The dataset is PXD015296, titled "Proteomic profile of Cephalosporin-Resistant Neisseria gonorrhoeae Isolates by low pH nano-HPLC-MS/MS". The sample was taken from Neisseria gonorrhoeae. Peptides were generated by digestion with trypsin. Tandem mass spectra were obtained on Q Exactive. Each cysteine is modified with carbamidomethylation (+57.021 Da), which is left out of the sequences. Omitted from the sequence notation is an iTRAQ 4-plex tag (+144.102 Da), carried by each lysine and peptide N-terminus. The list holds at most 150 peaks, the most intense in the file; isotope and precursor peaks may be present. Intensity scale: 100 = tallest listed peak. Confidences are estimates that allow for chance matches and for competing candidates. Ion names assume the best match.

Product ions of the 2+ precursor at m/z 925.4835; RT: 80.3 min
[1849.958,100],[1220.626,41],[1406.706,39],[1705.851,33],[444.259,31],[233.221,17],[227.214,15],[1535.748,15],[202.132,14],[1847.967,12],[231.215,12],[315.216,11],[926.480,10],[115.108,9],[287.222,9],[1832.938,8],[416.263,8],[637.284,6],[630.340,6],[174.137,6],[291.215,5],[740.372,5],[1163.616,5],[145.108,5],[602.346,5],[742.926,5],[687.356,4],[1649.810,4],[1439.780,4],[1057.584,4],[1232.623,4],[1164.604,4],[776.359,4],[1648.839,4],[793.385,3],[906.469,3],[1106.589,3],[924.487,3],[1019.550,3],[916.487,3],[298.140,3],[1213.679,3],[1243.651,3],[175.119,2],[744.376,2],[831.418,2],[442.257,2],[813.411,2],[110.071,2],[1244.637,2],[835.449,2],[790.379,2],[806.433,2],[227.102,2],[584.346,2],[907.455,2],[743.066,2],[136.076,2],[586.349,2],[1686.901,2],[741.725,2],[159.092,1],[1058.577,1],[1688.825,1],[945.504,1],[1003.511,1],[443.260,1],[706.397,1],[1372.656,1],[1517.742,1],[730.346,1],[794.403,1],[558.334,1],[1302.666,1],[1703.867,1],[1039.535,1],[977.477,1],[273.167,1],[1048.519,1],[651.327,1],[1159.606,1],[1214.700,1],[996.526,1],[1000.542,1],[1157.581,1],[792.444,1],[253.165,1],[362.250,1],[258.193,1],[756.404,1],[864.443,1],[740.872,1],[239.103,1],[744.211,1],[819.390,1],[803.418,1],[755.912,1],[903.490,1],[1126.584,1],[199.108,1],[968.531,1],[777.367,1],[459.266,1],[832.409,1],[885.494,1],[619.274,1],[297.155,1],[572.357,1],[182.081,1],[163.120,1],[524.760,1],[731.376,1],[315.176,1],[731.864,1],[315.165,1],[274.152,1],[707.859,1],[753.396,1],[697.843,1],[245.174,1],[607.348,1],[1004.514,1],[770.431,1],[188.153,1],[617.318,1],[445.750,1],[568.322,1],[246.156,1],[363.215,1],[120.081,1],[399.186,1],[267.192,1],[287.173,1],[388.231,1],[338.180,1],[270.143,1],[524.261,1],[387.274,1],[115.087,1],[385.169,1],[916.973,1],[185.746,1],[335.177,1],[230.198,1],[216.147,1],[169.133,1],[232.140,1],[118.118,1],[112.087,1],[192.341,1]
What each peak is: [(112.087, "R-NH3 immonium"), (115.108, "tag reporter"), (136.076, "Y immonium"), (145.108, "cleaved tag"), (159.092, "W immonium"), (174.137, "a1"), (182.081, "y1"), (199.108, "internal PE-CO"), (202.132, "b1"), (227.102, "internal PE"), (239.103, "y2"), (287.222, "a2"), (298.140, "internal PEA"), (315.165, "internal GGSL"), (315.216, "b2"), (399.186, "internal PEAT"), (416.263, "a3"), (444.259, "b3"), (602.346, "a4"), (607.348, "b10 2+"), (619.274, "y6-H2O"), (630.340, "b4"), (637.284, "y6"), (687.356, "b5"), (744.376, "b6"), (755.912, "b13 2+"), (776.359, "y7-NH3"), (777.367, "y7-NH3 iso1"), (793.385, "y7"), (803.418, "a7"), (806.433, "b14 2+"), (813.411, "b7-H2O"), (831.418, "b7"), (906.469, "y8"), (916.487, "precursor-H2O 2+"), (916.973, "precursor-NH3 2+"), (1019.550, "y9"), (1057.584, "b9"), (1106.589, "y10"), (1163.616, "y11"), (1213.679, "b10"), (1220.626, "y12"), (1406.706, "y13"), (1439.780, "b12"), (1517.742, "y14-H2O"), (1535.748, "y14"), (1648.839, "y15"), (1849.958, "precursor")]
Call: GLEWGGSLIRPEATGY
Probability: 99%
Calculated monoisotopic mass: 1848.9492 Da
Bond coverage: 14 of 15
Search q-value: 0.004
Stretches of unproven order: P11-E12